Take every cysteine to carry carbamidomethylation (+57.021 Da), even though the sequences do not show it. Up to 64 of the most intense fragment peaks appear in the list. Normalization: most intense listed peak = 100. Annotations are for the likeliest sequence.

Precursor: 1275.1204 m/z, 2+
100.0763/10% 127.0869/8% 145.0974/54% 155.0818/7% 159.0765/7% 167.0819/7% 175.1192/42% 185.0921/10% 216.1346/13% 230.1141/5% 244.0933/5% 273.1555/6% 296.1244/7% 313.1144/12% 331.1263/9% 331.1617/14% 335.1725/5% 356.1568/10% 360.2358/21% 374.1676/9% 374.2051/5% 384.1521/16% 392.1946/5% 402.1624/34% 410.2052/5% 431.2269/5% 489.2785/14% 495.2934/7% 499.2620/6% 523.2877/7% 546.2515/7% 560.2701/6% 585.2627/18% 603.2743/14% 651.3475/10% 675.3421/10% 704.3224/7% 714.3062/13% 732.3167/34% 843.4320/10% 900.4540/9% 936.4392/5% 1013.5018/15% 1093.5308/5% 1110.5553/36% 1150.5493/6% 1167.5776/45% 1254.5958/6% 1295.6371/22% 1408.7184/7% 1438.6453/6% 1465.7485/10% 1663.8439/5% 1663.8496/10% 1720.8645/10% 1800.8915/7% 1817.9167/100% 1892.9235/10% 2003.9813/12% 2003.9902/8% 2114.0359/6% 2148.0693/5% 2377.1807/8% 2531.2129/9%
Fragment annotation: nothing assigned
Sequence: unassigned
Precursor neutral mass: 2548.226 Da

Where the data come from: Biological source: Equus caballus. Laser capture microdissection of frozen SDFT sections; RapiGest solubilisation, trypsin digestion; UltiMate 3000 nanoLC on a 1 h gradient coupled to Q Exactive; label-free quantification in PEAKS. The sample: material: superficial digital flexor tendon fascicles. The proteins underwent trypsin digestion. Instrument for these spectra: Q Exactive.